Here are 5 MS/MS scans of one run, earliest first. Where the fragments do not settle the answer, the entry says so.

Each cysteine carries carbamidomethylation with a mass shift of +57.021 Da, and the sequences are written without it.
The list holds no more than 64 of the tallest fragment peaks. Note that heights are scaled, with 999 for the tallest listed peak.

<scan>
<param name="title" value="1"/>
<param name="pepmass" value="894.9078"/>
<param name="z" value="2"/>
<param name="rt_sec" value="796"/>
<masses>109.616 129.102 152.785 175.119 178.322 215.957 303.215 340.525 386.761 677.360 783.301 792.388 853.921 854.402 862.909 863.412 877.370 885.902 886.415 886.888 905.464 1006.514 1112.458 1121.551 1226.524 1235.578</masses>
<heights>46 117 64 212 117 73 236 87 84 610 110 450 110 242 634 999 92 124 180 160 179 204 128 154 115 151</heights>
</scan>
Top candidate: KDM[Oxidation]YNDTLN[Deamidated]GSTEKR
Reliability: high
Matched peaks: 175.119 -> y1 | 303.215 -> y2 | 677.360 -> y6 | 792.388 -> y7 | 905.464 -> y8 | 1006.514 -> y9 | 1121.551 -> y10 | 1235.578 -> y11 | 783.301 -> b6 | 1112.458 -> b9 | 862.909 -> precursor-CH4SO^2+ | 885.902 -> precursor-H2O^2+ | 863.412 -> precursor-CH4SO^2+ iso1

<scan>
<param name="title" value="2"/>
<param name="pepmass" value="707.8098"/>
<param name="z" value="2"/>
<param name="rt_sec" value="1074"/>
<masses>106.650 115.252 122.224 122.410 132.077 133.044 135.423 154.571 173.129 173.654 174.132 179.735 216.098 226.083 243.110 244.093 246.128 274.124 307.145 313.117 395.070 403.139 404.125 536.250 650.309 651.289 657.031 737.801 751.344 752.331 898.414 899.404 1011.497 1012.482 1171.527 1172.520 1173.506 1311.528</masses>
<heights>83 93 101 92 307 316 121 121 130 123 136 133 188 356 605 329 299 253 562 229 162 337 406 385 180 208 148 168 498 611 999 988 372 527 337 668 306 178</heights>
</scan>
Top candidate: NQCLFTN[Deamidated]TQCK
Reliability: fairly high
Matched peaks: 307.145 -> y2 | 536.250 -> y4 | 651.289 -> y5 | 752.331 -> y6 | 899.404 -> y7 | 1012.482 -> y8 | 1172.520 -> y9 | 243.110 -> b2 | 403.139 -> b3 | 226.083 -> b2-NH3 | 246.128 -> CL-CO internal | 274.124 -> CL internal | 133.044 -> C(cam) immonium

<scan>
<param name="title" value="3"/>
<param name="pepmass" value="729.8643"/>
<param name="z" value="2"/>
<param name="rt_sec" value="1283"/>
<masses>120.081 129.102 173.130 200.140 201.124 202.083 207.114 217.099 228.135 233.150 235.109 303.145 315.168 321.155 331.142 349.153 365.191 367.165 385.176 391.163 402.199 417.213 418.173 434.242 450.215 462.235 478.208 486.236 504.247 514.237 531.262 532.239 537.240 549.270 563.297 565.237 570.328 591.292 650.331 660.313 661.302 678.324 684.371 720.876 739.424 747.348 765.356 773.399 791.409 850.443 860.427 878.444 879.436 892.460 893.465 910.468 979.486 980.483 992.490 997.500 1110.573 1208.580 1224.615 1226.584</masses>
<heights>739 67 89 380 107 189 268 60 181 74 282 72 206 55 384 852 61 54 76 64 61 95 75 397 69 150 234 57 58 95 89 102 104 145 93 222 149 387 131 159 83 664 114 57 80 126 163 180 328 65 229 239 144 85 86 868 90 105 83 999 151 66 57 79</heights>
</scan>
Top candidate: FSNISPENHISLT
Reliability: high
Matched peaks: 233.150 -> y2 | 570.328 -> y5 | 684.371 -> y6 | 910.468 -> y8 | 997.500 -> y9 | 235.109 -> b2 | 349.153 -> b3 | 462.235 -> b4 | 549.270 -> b5 | 1226.584 -> b11 | 892.460 -> y8-H2O | 979.486 -> y9-H2O | 217.099 -> b2-H2O | 331.142 -> b3-H2O | 531.262 -> b5-H2O | 532.239 -> b5-NH3 | 1208.580 -> b11-H2O | 207.114 -> a2 | 321.155 -> a3 | 434.242 -> a4 | 173.130 -> IS-CO internal | 200.140 -> NI-CO internal | 201.124 -> IS internal | 202.083 -> SN internal | 228.135 -> NI internal | 315.168 -> SNI internal | 402.199 -> SNIS internal | 478.208 -> PENH internal | 591.292 -> PENHI internal | 678.324 -> PENHIS internal | 120.081 -> F immonium | 893.465 -> y8-H2O iso1 | 980.483 -> y9-H2O iso1

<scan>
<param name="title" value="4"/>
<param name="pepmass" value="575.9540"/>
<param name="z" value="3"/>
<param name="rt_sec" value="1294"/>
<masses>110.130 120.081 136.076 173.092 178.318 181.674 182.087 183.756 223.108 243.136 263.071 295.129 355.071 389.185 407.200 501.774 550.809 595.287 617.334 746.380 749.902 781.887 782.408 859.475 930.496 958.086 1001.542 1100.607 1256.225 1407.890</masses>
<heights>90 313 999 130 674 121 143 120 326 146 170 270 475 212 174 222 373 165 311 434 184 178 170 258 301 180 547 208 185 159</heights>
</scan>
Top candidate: YSDM[Oxidation]IVAAIQ[Deamidated]AEKNR
Reliability: fairly high
Matched peaks: 617.334 -> y5 | 746.380 -> y6 | 859.475 -> y7 | 930.496 -> y8 | 1001.542 -> y9 | 1100.607 -> y10 | 550.809 -> y10^2+ | 781.887 -> y14^2+ | 749.902 -> y14-CH4SO^2+ | 223.108 -> a2 | 243.136 -> IQ[Deamidated] internal | 263.071 -> DM[Oxidation] internal | 136.076 -> Y immonium

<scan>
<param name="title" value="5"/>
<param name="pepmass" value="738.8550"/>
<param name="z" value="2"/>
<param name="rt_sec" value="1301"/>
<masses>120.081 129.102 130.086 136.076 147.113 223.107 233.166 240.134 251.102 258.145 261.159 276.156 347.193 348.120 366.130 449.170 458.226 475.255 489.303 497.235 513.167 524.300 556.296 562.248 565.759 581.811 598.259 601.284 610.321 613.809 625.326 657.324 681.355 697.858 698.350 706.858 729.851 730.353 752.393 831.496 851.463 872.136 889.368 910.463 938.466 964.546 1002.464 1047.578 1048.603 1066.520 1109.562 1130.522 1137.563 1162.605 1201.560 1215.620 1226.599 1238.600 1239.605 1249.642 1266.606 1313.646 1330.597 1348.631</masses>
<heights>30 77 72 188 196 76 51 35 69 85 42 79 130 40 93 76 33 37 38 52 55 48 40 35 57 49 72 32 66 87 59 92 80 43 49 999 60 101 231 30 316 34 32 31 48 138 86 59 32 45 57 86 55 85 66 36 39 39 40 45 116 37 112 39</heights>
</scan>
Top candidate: unassigned

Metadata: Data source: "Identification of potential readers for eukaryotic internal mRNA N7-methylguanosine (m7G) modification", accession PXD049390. The sample was sourced from Homo sapiens. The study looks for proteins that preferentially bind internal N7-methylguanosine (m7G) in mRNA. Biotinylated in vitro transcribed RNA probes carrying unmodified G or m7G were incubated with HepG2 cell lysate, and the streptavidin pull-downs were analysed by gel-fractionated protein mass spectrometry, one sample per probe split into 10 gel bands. Sample conditions: strain: HepG2; material: cell lysate; extract: biotinylated RNA probe streptavidin pull-down; fraction: gel band 06. Proteolytic enzyme: trypsin. Run on Orbitrap Fusion Lumos.